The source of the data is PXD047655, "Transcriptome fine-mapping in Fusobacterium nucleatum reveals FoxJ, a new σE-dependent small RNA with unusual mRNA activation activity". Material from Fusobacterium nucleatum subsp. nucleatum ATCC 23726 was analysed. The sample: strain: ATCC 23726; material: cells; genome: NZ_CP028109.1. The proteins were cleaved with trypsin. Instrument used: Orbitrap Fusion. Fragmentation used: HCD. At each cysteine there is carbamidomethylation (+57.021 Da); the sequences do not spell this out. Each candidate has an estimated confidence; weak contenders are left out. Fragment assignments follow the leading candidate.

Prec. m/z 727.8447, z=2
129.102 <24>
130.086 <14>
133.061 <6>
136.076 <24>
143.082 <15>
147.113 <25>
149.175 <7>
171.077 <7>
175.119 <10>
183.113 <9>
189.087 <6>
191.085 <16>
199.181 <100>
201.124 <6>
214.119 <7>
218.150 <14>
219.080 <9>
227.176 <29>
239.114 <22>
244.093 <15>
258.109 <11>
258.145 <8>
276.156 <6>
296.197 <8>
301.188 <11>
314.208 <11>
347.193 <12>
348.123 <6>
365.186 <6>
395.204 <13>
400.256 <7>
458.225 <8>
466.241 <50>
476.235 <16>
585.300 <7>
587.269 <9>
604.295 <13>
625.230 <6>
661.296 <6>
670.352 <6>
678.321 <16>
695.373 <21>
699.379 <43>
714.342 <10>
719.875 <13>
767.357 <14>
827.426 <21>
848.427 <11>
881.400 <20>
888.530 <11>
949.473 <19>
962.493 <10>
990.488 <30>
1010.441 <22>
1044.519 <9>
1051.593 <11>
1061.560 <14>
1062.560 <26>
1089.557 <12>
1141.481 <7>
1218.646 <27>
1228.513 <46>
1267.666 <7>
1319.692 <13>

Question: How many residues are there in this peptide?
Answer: 12 residues in total.

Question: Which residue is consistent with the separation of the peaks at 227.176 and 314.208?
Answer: The gap equals 87.032 and corresponds to serine (S), which has a residue mass of 87.032.

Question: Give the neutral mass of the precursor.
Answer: By the relation M = (m/z − 1.00728) × 2, M is 1453.675 Da.

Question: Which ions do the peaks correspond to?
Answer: y1-H2O (129.102); y1-NH3 (130.086); imm(Y) (136.076); y1 (147.113); a2 (199.181); b2 (227.176); y2-H2O (258.145); y2 (276.156); b3-H2O (296.197); b3 (314.208); y3 (347.193); internal-SME (348.123); y4-H2O (458.225); y4 (476.235); y5-NH3 (587.269); y5 (604.295); y6 (767.357); y7 (881.400); y8 (1010.441); y9 (1141.481); y10 (1228.513)

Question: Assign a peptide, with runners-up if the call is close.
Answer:
1. LISMENYQEAEK: 99%
Further peaks fit a co-eluting peptide: ALREDELYVM[Oxidation]AK, charge 2, m/z 727.37; its peaks: y2 (218.150); y3 (365.186); b5 (585.300); b6 (714.342); b7 (827.426); b8 (990.488); b9 (1089.557)